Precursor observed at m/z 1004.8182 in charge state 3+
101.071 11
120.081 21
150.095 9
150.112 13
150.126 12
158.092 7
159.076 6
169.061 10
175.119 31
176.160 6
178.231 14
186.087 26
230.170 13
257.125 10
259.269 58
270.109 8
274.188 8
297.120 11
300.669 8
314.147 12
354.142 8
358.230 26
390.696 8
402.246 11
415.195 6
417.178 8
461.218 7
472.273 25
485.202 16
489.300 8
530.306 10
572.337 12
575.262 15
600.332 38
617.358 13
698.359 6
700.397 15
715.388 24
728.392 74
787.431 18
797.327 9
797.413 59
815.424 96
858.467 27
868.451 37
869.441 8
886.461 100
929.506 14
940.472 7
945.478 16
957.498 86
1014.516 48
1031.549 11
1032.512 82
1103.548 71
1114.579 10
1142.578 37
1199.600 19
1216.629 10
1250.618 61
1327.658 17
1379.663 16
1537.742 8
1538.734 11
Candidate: [+229.1629]-QNQQSAAGQGQFGTEFASETNAQQVR picked at isotope +1, 90%
Modified residues: a TMT 6/10/11-plex tag on the N-terminus | Theoretical neutral mass: 3010.4332 Da | Bonds covered: 22 of 25 | Precursor neutral mass: 3011.433 Da (M+1 peak) | Order taken from the database: G13-T14, E19-T20, N21-A22
Marked peaks: 175.119 (y1+), 274.188 (y2+), 402.246 (y3+), 530.306 (y4+), 715.388 (y6+), 945.478 (y8+), 1032.512 (y9+), 1103.548 (y10+), 1250.618 (y11+), 1379.663 (y12+), 1537.742 (y14+), 358.230 (b1+), 472.273 (b2+), 600.332 (b3+), 728.392 (b4+), 815.424 (b5+), 886.461 (b6+), 957.498 (b7+), 1014.516 (b8+), 1142.578 (b9+), 1199.600 (b10+), 1327.658 (b11+), 158.092 (y1-NH3+), 698.359 (y6-NH3+), 797.413 (b5-H2O+), 868.451 (b6-H2O+), 869.441 (b6-NH3+), 940.472 (b7-NH3+), 572.337 (a3+), 700.397 (a4+), 787.431 (a5+), 858.467 (a6+), 929.506 (a7+), 1114.579 (a9+), 159.076 (int SA), 186.087 (int GQ), 257.125 (int QQ), 314.147 (int QGQ), 415.195 (int QQSA), 461.218 (int QGQF), 101.071 (Q immonium), 120.081 (F immonium), 230.170 (whole tag), 1538.734 (y14+ isotope)

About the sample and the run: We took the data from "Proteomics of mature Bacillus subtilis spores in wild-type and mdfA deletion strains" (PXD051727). The biological material was derived from Bacillus subtilis PY79. Recorded for this sample: strain: PY79; material: mature spores; extract: high pH reversed-phase peptide fraction; fraction: 3. Digestion was done with trypsin. The instrument used was Orbitrap Fusion.